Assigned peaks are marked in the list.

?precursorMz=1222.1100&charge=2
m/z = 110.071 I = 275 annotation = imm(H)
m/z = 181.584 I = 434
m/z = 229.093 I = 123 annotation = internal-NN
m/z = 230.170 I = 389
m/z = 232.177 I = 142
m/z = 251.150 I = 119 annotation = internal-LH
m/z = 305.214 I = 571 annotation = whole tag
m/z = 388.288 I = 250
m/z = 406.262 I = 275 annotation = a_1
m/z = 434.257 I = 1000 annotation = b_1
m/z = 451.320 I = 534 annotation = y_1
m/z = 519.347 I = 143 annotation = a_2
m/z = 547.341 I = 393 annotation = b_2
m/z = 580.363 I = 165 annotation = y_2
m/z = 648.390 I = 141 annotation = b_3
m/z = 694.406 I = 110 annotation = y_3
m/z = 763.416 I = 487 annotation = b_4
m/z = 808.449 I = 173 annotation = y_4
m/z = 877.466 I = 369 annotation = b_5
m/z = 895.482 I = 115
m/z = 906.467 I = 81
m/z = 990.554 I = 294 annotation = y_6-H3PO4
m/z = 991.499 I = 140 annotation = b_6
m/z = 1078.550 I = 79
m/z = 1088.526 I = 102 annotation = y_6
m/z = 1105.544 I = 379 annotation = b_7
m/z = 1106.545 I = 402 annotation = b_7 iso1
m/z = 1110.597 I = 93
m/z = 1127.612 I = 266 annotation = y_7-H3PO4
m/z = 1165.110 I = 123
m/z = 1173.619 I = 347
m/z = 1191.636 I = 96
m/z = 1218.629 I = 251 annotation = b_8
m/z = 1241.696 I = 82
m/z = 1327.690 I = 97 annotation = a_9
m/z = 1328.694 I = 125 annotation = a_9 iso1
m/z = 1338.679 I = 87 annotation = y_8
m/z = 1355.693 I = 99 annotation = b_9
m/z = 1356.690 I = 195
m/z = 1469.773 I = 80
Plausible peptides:
#1 [TMTpro]-EITDNNNLHLS[Phospho]NNEK[TMTpro] (high)
Mass error: +0.7 ppm
Share of listed intensity explained: 74%
Bonds covered: 13 of 14
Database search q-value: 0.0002
Protein: AP2 domain transcription factor, putative (PF3D7_0613800, C6KSY0)
Taxon: Plasmodium falciparum
Stretches of unproven order: L10-S11

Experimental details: Organism of origin: Plasmodium falciparum 3D7. Experimental condition: strain: 3D7; material: schizonts; treatment: compound 2 for 2 h then washout for 15 min; extract: phosphopeptides (SMOAC TiO2 and Fe-NTA), high pH reversed-phase fraction; tmt mix: PKG-GFP control, pkg T695A and pkg T695E lines (rapamycin treated), 3 biological x 2 technical replicates; fraction: 4. The digesting enzyme was trypsin. Peptides were fragmented with HCD and the spectra were recorded on Orbitrap Eclipse.